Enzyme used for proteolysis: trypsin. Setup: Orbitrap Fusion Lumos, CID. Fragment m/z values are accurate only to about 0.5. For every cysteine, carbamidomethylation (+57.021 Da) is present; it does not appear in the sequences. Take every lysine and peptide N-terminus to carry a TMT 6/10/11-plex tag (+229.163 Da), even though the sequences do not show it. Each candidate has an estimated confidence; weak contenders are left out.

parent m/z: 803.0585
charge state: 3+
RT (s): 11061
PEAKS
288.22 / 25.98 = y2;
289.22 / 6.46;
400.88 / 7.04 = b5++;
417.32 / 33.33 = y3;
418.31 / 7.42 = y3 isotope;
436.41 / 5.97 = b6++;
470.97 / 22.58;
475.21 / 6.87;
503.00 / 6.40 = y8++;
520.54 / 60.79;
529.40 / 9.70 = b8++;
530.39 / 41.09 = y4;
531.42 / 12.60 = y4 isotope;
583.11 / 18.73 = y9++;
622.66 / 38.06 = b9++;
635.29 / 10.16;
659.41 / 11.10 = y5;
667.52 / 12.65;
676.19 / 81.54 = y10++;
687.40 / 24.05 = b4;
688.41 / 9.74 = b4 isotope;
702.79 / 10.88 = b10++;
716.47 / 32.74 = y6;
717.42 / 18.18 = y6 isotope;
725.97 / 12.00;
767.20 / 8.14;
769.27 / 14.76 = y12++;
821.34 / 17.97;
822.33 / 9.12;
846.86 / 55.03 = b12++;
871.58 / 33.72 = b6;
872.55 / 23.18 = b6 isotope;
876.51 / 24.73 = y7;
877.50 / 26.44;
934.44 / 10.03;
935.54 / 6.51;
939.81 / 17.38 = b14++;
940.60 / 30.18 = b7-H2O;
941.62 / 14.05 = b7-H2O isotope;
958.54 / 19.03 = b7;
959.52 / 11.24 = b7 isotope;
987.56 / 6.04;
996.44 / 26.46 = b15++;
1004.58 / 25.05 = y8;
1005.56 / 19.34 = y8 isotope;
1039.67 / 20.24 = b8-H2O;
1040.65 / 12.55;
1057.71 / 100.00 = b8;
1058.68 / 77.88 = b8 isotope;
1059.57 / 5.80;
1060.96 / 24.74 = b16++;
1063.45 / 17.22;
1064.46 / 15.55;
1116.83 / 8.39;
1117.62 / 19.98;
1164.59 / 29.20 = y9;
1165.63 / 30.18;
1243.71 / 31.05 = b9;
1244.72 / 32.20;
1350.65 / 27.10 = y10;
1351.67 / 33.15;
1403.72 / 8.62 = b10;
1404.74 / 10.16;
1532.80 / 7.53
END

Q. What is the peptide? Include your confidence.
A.
  QVDDLASVWCQCGELELR	99%

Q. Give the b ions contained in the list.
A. b4, b5, b6, b7, b8, b9, b10, b12, b14, b15 and b16.